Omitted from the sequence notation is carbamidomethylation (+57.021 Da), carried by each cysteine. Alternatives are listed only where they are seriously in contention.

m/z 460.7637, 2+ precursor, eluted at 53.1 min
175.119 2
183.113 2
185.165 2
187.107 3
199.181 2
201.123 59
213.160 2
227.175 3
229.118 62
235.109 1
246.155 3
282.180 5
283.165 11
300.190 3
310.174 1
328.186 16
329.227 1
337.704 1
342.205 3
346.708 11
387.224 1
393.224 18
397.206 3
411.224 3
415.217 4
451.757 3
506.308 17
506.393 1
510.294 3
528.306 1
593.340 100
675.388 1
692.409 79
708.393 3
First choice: DLVSLFAR
Conf.: very strong, 99%
Modified residues: none; Formula: C42H69N11O12; Monoisotopic mass: 919.5127 Da; Precursor error: +0.1 ppm; Intensity explained: 92%; Backbone bonds with an ion: 6 of 7; Stretches of unproven order: D1-L2
Peak annotations:
175.119 2 y1
183.113 2 ?
185.165 2 int LV-CO
187.107 3 int VS
199.181 2 ?
201.123 59 a2
213.160 2 int LV
227.175 3 ?
229.118 62 b2
235.109 1 ?
246.155 3 y2
282.180 5 ?
283.165 11 ?
300.190 3 a3
310.174 1 b3-H2O
328.186 16 b3
329.227 1 ?
337.704 1 y6-H2O++
342.205 3 ?
346.708 11 y6++
387.224 1 a4
393.224 18 y3
397.206 3 b4-H2O
411.224 3 ?
415.217 4 b4
451.757 3 parent-H2O++
506.308 17 y4
506.393 1 ?
510.294 3 b5-H2O
528.306 1 b5
593.340 100 y5
675.388 1 y6-NH3
692.409 79 y6
708.393 3 ?

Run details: Recorded for this sample: run type: standard. Precursor fragmentation: HCD. Sample: chemically synthesised peptides.